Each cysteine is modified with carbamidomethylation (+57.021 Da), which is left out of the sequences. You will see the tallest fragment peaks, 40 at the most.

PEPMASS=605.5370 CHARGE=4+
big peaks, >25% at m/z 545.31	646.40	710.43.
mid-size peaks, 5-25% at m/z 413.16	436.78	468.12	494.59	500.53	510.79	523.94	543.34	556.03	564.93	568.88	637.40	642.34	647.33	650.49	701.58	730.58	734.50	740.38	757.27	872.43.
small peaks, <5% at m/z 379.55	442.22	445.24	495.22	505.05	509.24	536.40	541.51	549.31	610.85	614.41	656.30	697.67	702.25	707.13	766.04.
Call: SLKLTVDDQQAMTGQM[+15.9949]AGDHTR (prob. 95%)
Molecular formula: C97H163N31O37S2 | Monoisotopic mass: 2418.1268 Da | Error: -3.2 ppm | Intensity explained: 62% | Neutral mass: 2418.119 Da | Residues the ladder does not order: S1-L4, G14-M16, A17-D19, H20-R22
Peak assignments: 413.16 y3; 442.22 b4; 494.59 y9++; 543.34 b5; 545.31 y10++; 564.93 b10++; 610.85 y11++; 614.41 a6; 637.40 y12-H2O++; 642.34 b6; 646.40 y12++; 656.30 y6; 710.43 y13++; 757.27 b7; 872.43 b8

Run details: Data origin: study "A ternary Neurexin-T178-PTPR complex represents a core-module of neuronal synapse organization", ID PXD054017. Species in the dataset: Mus musculus and Rattus norvegicus. Sample conditions: material: brain membrane fraction; treatment: affinity purification with anti-NRX1-3; method: Orbitrap Elite, CID top10. enzyme=trypsin. The method of fragmentation was CID. Fragment tolerance: 0.5 m/z.